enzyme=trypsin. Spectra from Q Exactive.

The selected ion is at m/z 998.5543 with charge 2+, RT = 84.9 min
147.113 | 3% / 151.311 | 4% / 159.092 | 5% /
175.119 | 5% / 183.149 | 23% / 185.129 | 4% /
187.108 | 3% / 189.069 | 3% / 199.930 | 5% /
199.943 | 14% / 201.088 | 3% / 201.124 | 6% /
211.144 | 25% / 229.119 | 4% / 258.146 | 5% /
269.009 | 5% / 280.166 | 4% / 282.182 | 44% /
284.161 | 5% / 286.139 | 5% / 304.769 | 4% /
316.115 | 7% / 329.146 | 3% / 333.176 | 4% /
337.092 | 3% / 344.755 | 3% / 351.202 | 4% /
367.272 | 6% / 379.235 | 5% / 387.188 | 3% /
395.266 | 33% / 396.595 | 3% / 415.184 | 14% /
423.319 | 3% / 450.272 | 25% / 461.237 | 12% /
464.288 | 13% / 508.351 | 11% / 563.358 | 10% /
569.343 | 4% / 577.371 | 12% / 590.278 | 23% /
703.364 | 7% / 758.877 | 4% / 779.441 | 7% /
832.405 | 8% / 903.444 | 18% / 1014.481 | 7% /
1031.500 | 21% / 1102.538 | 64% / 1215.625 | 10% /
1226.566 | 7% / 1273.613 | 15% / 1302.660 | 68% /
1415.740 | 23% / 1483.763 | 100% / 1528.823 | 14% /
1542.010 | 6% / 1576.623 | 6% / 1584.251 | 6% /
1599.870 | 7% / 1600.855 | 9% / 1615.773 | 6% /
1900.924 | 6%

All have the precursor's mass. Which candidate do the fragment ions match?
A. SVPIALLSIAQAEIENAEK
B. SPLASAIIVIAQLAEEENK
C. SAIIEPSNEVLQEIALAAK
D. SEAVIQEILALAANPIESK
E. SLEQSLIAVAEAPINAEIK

A
Series b and y, matched ions: 15 for A, 3 for B, 1 for C, 2 for D and 2 for E.

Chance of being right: 99%
Ion assignments: 147.11 (y1), 461.24 (y4), 590.28 (y5), 703.36 (y6), 832.41 (y7), 903.44 (y8), 1031.50 (y9), 1102.54 (y10), 1215.63 (y11), 1302.66 (y12), 1415.74 (y13), 1528.82 (y14), 1599.87 (y15), 187.11 (b2), 284.16 (b3), 258.15 (y2-H2O), 1014.48 (y9-NH3), 379.24 (b4-H2O), 450.27 (b5-H2O), 563.36 (b6-H2O), 183.15 (PI-CO internal), 185.13 (IA internal), 201.09 (AE internal), 201.12 (LS internal), 211.14 (PI internal), 282.18 (PIA internal), 329.15 (QAE internal), 395.27 (PIAL internal), 508.35 (PIALL internal)